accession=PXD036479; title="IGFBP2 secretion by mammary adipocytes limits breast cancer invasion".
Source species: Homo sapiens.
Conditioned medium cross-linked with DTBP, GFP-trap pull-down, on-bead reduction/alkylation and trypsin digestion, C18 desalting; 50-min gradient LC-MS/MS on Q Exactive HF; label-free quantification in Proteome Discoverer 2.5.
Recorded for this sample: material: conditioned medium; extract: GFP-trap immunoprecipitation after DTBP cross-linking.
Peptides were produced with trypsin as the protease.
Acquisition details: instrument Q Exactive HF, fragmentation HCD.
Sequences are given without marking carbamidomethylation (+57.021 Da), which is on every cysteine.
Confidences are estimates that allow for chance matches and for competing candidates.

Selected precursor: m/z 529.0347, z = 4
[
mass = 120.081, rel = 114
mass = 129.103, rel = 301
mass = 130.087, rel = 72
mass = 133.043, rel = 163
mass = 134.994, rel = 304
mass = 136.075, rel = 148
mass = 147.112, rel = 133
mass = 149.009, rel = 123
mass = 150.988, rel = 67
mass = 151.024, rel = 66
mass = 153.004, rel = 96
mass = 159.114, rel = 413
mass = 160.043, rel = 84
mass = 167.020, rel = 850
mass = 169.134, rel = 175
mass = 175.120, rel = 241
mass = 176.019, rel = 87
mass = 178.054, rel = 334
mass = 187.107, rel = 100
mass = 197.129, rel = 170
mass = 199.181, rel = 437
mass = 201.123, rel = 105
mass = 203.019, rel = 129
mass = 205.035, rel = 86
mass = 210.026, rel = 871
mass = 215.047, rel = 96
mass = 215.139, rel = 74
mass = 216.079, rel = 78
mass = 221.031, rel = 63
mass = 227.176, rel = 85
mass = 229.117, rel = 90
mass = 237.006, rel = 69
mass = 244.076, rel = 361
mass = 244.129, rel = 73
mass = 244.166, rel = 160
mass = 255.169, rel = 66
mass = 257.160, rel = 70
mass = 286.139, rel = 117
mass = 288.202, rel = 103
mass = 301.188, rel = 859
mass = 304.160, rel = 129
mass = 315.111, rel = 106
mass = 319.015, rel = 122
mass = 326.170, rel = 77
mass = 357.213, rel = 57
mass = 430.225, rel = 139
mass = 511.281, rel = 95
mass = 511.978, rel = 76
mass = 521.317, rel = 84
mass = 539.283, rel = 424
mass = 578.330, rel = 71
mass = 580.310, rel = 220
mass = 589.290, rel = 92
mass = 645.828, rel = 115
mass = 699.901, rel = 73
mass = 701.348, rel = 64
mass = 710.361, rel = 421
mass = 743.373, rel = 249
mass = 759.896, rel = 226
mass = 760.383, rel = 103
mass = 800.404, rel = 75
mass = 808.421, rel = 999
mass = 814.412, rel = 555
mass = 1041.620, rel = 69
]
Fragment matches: [(175.120, "y1"), (304.160, "y2"), (589.290, "y9 2+"), (645.828, "y10 2+"), (710.361, "y11 2+"), (759.896, "y12 2+"), (808.421, "y13 2+"), (539.283, "y13 3+"), (227.176, "b2"), (701.348, "y11-H2O 2+"), (199.181, "a2"), (286.139, "int IDG"), (326.170, "int PVE")]
Interpretation: IIDGVPVEITEKETREER (confidence 0.90)
PTMs: none
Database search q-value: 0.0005
Order not shown by the fragments: D3-V5, T10-E16